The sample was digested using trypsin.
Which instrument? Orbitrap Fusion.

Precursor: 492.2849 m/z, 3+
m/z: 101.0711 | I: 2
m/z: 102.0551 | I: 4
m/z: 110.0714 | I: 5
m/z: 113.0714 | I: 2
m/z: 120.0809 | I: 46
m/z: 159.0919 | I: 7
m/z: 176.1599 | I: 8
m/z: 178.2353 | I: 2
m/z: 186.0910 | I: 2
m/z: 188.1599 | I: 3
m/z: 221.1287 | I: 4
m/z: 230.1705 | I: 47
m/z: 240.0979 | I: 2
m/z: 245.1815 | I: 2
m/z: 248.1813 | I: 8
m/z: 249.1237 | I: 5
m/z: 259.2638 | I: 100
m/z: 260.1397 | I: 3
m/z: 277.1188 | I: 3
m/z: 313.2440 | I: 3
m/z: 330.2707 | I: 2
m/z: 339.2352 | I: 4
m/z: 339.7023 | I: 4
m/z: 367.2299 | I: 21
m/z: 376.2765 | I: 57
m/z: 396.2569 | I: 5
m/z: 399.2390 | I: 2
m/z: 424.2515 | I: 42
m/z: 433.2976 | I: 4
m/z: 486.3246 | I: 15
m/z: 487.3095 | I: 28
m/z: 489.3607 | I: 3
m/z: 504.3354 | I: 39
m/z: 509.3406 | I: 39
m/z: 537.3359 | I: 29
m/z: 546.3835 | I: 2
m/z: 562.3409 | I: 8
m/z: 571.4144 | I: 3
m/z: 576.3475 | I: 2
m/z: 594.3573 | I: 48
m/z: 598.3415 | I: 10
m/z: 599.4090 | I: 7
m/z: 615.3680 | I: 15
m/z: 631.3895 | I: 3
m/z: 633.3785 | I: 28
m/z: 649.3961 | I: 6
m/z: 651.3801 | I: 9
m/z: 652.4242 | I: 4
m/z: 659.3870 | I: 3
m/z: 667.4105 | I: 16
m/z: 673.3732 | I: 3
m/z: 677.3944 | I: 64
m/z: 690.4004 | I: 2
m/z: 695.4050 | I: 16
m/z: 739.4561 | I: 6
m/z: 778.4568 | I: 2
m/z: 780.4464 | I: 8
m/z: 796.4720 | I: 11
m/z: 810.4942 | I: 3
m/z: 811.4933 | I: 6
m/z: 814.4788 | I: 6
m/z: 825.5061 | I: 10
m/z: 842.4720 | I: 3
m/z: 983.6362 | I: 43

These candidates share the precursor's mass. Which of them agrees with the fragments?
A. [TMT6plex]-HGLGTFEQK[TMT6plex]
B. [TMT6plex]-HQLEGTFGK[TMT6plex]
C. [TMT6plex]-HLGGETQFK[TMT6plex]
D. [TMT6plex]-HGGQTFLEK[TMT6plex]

Option A, [TMT6plex]-HGLGTFEQK[TMT6plex]. For the b and y ions, the match counts are 10 for A, 3 for B, 4 for C and 3 for D.

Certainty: near certain
Peak annotations: 101.0711 immonium Q, 102.0551 immonium E, 110.0714 immonium H, 120.0809 immonium F, 221.1287 internal TF-CO, 230.1705 whole tag, 249.1237 internal TF, 277.1188 internal FE, 339.2352 a1, 367.2299 b1, 376.2765 y1, 396.2569 a2, 424.2515 b2, 486.3246 y2-H2O, 487.3095 y2-NH3, 504.3354 y2, 509.3406 a3, 537.3359 b3, 576.3475 b4-H2O, 594.3573 b4, 615.3680 y3-H2O, 633.3785 y3, 667.4105 a5, 677.3944 b5-H2O, 695.4050 b5, 780.4464 y4, 814.4788 a6, 842.4720 b6